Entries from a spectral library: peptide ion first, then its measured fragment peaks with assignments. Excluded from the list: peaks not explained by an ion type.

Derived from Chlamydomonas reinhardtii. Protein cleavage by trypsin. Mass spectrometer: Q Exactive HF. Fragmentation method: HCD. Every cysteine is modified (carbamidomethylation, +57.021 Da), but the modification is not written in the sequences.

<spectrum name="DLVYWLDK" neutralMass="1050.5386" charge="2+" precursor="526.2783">
<MZ>129.102 130.086 136.076 147.113 159.092 201.123 229.118 262.140 272.176 300.170 322.155 328.186 350.150 357.217 375.224 415.197 449.218 463.234 561.303 578.263 724.365 823.435</MZ>
<rel>10 4 10 11 14 100 35 19 4 2 6 3 13 2 18 3 7 2 13 2 15 12</rel>
<annotation>"y1-H2O" "y1-NH3" "Imm-Y" "y1" "Imm-W" "a2" "b2" "y2" "int(WL-CO)" "int(WL)" "int(YW-CO)" "b3" "int(YW)" "y3-H2O" "y3" "int(WLD)" "int(VYW)" "int(YWL)" "y4" "int(YWLD)" "y5" "y6"</annotation>
</spectrum>
Probability correct: 0.99

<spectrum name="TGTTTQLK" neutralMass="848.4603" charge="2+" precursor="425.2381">
<MZ>101.071 129.102 130.087 131.082 141.066 147.113 159.077 242.114 260.124 260.197 365.708 370.244 371.232 388.258 432.210 489.302 590.351 691.398 730.408 748.424</MZ>
<rel>16 56 45 64 10 65 100 13 9 35 66 9 12 10 8 55 49 28 16 39</rel>
<annotation>"Imm-Q" "y1-H2O" "y1-NH3" "a2" "b2-H2O" "y1" "b2" "b3-H2O" "b3" "y2" "y7-H2O++" "y3-H2O" "y3-NH3" "y3" "int(TTTQ)" "y4" "y5" "y6" "y7-H2O" "y7"</annotation>
</spectrum>
Probability correct: 0.99

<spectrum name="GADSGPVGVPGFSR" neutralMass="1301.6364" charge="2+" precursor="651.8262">
<MZ>101.072 120.081 127.086 129.066 155.082 158.093 169.134 175.119 197.129 203.066 242.113 244.093 254.151 262.151 313.116 341.184 353.217 370.139 388.147 458.254 466.242 546.271 563.294 662.362 719.383 818.453 915.504 972.526 1059.554</MZ>
<rel>11 7 3 15 9 3 14 18 7 7 3 12 7 6 3 3 6 4 5 7 3 6 100 10 53 9 31 19 4</rel>
<annotation>"a2" "Imm-F" "int(GP-CO)" "b2" "int(GP)" "y1-NH3" "int(PV-CO)" "y1" "int(PV)" "int(DS)" "int(SGP)" "b3" "int(GPV)" "y2" "b4-H2O" "int(SGPV)" "int(PVGV)" "b5-H2O" "b5" "y9++" "y4" "y5-NH3" "y5" "y6" "y7" "y8" "y9" "y10" "y11"</annotation>
</spectrum>
Probability correct: 0.99